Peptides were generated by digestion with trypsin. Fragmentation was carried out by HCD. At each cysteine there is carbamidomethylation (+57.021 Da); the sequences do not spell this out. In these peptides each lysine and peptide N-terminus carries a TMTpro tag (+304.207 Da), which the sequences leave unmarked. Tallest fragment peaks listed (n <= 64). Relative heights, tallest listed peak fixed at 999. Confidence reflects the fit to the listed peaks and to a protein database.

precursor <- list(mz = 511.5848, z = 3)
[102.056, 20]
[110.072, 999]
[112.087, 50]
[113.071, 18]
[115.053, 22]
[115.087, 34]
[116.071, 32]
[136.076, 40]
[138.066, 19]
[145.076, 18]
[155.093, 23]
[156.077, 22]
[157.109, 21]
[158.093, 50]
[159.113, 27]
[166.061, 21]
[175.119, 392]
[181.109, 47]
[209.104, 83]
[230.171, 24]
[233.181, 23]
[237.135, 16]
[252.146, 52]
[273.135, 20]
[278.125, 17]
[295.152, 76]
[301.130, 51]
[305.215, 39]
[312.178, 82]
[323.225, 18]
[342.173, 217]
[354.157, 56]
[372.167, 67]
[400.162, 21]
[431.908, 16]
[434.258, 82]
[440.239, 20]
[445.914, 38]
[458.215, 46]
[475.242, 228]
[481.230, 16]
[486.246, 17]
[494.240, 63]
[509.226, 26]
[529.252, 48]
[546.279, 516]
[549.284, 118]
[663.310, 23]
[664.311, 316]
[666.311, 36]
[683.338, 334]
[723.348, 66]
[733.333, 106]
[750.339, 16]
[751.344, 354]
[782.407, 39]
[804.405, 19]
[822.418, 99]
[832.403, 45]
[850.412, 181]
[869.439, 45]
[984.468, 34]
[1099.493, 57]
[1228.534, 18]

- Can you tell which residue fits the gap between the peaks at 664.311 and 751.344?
  It works out to 87.033, which fits serine (S) (residue mass 87.032).

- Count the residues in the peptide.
  Residue count: 10.

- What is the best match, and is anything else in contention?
  #1 EDDSVHAYHR - 99%

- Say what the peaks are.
  102.056 immonium E
110.072 immonium H
112.087 immonium R-NH3
136.076 immonium Y
157.109 y1-H2O
158.093 y1-NH3
175.119 y1
181.109 HA-CO internal
209.104 HA internal
237.135 VH internal
273.135 YH-CO internal
295.152 y2-NH3
301.130 YH internal
305.215 whole tag
312.178 y2
342.173 y5 2+
372.167 HAY internal
434.258 b1
458.215 y3-NH3
475.242 y3
494.240 b6 2+
509.226 HAYH internal
529.252 y4-NH3
546.279 y4
549.284 b2
664.311 b3
666.311 y5-NH3
683.338 y5
723.348 a4
733.333 b4-H2O
751.344 b4
782.407 y6
822.418 a5
832.403 b5-H2O
850.412 b5
869.439 y7
984.468 y8
1099.493 y9

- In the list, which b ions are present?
  b1, b2, b3, b4, b5 and b6.

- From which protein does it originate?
  Endonuclease G, mitochondrial (ENDOG, Q14249, Homo sapiens), residues 117 to 126.

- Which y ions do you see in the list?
  y1, y2, y3, y4, y5, y6, y7, y8 and y9.

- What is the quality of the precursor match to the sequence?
  Calculated m/z 511.5853 implies an error of -0.9 ppm.